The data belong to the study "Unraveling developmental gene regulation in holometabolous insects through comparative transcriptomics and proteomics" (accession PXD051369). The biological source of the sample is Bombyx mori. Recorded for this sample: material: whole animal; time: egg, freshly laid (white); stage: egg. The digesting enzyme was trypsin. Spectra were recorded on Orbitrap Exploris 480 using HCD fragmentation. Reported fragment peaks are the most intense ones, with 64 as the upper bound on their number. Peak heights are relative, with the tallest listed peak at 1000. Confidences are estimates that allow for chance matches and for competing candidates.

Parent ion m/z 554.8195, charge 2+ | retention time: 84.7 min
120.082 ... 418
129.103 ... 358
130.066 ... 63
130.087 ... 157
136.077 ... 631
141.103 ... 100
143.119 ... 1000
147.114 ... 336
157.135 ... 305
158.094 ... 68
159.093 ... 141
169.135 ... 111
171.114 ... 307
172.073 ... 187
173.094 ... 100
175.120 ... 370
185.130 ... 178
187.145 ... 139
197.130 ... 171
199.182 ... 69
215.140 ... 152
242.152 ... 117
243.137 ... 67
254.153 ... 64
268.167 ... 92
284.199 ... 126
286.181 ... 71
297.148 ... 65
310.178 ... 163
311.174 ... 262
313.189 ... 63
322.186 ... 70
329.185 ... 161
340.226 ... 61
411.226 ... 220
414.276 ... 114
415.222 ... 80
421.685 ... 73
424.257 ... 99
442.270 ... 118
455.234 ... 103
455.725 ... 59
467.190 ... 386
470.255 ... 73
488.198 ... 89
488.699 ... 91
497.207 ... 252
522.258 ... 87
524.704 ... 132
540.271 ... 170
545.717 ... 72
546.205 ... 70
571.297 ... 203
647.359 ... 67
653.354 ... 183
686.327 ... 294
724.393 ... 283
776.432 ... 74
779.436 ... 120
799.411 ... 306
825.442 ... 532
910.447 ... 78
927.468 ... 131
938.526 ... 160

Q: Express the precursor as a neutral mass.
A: Result 1107.624 Da; calc: (m/z − 1.00728) × 2.

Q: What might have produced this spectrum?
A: GIITAIETYK, 0.99

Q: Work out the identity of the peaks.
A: [(129.103, "y1-H2O"), (130.087, "y1-NH3"), (136.077, "immonium Y"), (143.119, "a2"), (147.114, "y1"), (171.114, "b2"), (284.199, "b3"), (310.178, "y2"), (411.226, "y3"), (415.222, "TAIE internal"), (522.258, "y4-H2O"), (540.271, "y4"), (653.354, "y5"), (724.393, "y6"), (825.442, "y7"), (938.526, "y8")]

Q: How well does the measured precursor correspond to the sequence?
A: Error +6.2 ppm vs. calculated m/z 554.8161.